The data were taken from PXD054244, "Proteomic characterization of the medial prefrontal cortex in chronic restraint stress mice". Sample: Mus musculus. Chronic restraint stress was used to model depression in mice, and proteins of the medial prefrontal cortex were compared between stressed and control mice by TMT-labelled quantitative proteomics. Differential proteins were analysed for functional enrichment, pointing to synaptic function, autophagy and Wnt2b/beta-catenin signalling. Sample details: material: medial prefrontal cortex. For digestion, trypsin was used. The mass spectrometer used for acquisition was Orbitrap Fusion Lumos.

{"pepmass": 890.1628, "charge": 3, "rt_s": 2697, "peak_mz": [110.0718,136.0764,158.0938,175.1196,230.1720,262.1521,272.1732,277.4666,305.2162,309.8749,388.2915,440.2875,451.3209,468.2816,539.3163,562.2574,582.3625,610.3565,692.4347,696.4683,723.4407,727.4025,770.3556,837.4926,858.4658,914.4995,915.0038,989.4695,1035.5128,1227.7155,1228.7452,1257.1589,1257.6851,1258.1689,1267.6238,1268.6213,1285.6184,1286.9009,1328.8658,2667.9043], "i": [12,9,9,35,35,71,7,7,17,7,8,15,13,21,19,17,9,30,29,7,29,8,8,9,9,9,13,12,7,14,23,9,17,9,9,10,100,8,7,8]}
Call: (tmtpro)-YAALLK(tmtpro)DPAQALNEQGDSR
Match confidence: secure, 99%
Next best: none
PTMs: a TMTpro tag on the N-terminus and a TMTpro tag on K6
Molecular formula: C104[13C]14H192N28[15N]4O37
Monoisotopic mass: 2667.4477 Da
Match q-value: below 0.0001
Species: Mus musculus
Observed mass: 2667.467 Da
Order not fixed by the main ion series: L5-D7, P8-Q10, A11-E14, Q15-D17
Ion assignments:
- 136.0764: Y immonium
- 158.0938: y_1-NH3
- 175.1196: y_1
- 262.1521: y_2
- 305.2162: cleaved tag
- 440.2875: a_1
- 468.2816: b_1
- 539.3163: b_2
- 562.2574: y_5
- 582.3625: a_3
- 610.3565: b_3
- 692.4347: b_7^2
- 723.4407: b_4
- 989.4695: y_9
- 1267.6238: y_12-H2O
- 1268.6213: y_12-H2O iso1
- 1285.6184: y_12